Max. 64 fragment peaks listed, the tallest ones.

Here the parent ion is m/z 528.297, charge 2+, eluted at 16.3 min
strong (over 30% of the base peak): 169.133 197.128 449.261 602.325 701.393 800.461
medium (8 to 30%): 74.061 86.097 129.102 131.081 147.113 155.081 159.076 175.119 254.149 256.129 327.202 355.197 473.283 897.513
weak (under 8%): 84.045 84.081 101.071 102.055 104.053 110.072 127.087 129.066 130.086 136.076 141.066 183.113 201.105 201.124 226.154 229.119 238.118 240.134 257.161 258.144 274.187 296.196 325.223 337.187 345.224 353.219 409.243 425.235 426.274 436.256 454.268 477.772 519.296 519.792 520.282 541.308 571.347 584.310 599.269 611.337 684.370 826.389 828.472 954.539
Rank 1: TGPVVEQAVR, secure, 99%
Molecular formula: C45H78N14O15 | Protein's organism: Homo sapiens | Measured neutral mass: 1054.579 Da | Residues the ladder does not order: none
Peak assignments:
74.061 → a1
84.045 → imm(E-H2O)
101.071 → imm(Q)
102.055 → imm(E)
127.087 → GP-CO internal
131.081 → a2
141.066 → b2-H2O
155.081 → GP internal
159.076 → b2
169.133 → PV-CO internal
175.119 → y1
197.128 → PV internal
201.124 → VE-CO internal
229.119 → VE internal
238.118 → b3-H2O
254.149 → GPV internal
256.129 → b3
257.161 → y2-NH3
274.187 → y2
296.196 → PVV internal
327.202 → a4
337.187 → b4-H2O
345.224 → y3
353.219 → GPVV internal
355.197 → b4
436.256 → b5-H2O
449.261 → y8^2
454.268 → b5
473.283 → y4
477.772 → y9^2
584.310 → y5-H2O
602.325 → y5
684.370 → y6-NH3
701.393 → y6
800.461 → y7
897.513 → y8
954.539 → y9

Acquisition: The sample material stems from Homo sapiens. Recorded for this sample: run type: fraction series; strain: Hep3B; material: cells; health: hepatocellular carcinoma; method: Q Exactive, data-dependent LC-MS/MS; fraction: fraction 20. The technique used to fragment the peptides was HCD.